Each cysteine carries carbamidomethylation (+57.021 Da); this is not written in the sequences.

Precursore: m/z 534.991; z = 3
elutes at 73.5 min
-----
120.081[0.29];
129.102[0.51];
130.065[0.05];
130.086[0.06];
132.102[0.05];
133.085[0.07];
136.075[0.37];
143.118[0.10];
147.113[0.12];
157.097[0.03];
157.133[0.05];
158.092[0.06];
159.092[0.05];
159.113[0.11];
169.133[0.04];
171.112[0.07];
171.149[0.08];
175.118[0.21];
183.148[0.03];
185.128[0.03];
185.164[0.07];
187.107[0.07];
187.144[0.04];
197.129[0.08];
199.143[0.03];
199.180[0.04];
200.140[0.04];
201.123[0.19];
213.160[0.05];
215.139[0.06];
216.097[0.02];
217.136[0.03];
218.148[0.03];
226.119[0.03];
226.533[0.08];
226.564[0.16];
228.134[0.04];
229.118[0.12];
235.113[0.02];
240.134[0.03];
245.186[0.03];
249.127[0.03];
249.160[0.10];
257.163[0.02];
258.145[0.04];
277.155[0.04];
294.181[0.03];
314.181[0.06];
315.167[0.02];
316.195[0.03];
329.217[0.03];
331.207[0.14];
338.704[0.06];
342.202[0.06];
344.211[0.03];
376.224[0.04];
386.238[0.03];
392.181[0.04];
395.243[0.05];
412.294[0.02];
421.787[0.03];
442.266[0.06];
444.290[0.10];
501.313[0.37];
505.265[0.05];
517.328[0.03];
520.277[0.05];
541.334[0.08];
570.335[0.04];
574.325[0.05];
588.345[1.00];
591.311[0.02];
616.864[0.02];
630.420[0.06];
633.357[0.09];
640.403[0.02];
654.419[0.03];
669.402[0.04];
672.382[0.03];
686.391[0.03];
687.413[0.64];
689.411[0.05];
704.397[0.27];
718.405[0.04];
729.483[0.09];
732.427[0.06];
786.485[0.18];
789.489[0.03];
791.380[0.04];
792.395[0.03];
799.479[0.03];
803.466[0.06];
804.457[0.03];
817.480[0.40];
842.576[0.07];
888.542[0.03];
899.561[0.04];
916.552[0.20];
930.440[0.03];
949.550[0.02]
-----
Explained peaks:
588.345	y(6)
687.413	y(7)
129.102	GV-CO internal
817.480	b(7)
501.313	y(5)
136.075	Y immonium
704.397	b(6)
175.118	y(1)
916.552	b(8)
201.123	EV-CO internal
786.485	y(8)
331.207	y(3)
229.118	EV internal
159.113	VS-CO internal
444.290	y(4)
143.118	GI-CO internal
249.160	YL-CO internal
541.334	b(5)
171.149	VV-CO internal
171.112	GI internal
187.107	VS internal
185.164	LV-CO internal
442.266	b(4)
158.092	y(1)-NH3
314.181	y(3)-NH3
505.265	EVYL internal
157.133	a(2)
213.160	LV internal
520.277	KEVY internal
899.561	y(9)
277.155	YL internal
669.402	y(7)-H2O
258.145	KE internal
228.134	GIG internal
570.335	y(6)-H2O
392.181	EVY internal
200.140	AK internal
376.224	VYL internal
157.097	GV internal
799.479	b(7)-H2O
199.143	VV internal
240.134	KE-H2O internal
344.211	y(7)++
185.128	b(2)
789.489	a(7)
686.391	b(6)-H2O
257.163	y(2)-NH3
315.167	SGIG internal
Candidate: LAKEVYLVVSGIGVR
Certainty: very high
Lower-ranked matches: none found
Bonds covered: 11 of 14
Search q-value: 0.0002
Source protein: Adenosylcobinamide kinase (Ferpe_1701, H9UE15)
Species: Fervidobacterium pennivorans
Stretches of unproven order: L1-A2, K3-E4, G13-V14

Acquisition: Derived from Fervidobacterium pennivorans DSM 9078. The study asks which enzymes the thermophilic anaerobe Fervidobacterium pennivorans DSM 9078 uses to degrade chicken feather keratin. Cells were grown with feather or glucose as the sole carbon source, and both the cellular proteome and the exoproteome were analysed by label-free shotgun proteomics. Recorded for this sample: strain: DSM 9078; genome: CP003260. The digestion used trypsin. Instrument | Orbitrap Exploris 480.